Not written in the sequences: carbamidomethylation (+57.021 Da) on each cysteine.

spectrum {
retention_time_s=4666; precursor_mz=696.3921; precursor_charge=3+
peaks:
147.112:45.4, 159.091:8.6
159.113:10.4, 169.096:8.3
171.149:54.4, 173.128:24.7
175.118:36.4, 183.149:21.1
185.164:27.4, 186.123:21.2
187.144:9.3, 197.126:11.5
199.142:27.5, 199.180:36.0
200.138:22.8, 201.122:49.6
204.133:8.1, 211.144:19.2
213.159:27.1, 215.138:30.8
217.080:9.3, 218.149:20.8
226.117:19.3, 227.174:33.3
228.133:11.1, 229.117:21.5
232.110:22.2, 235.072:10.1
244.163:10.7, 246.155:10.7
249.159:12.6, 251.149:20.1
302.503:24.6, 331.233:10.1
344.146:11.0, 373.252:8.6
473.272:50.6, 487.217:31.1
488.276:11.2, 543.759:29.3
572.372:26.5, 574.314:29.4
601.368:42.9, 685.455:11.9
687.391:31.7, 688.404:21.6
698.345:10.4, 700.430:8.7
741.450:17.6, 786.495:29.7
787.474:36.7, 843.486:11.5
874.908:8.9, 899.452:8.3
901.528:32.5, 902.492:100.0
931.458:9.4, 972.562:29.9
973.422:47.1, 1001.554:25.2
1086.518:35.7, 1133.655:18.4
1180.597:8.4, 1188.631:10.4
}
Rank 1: VVSDKLVSASEADTLLQLAK 0.99
Matched intensity: 26%; Cleavages seen: 11 of 19; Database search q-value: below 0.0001; Protein: Fe2OG dioxygenase domain-containing protein (100121467, A0A7M7GA62); Observed mass: 2086.154 Da; Order taken from the database: S3-V7, S8-A9, S10-E11, L16-Q17
Annotated peaks: 171.149 -> a2, 201.122 -> y2-NH3, 147.112 -> y1, 901.528 -> y8, 972.562 -> y9, 786.495 -> y7, 199.142 -> b2, 572.372 -> y5, 200.138 -> y2-H2O, 218.149 -> y2, 741.450 -> b7, 685.455 -> y6, 1188.631 -> y11, 331.233 -> y3

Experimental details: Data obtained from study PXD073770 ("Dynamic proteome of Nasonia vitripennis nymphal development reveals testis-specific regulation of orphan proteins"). Sample organism: Nasonia vitripennis. The proteins had been digested by trypsin. MS used: Q Exactive HF.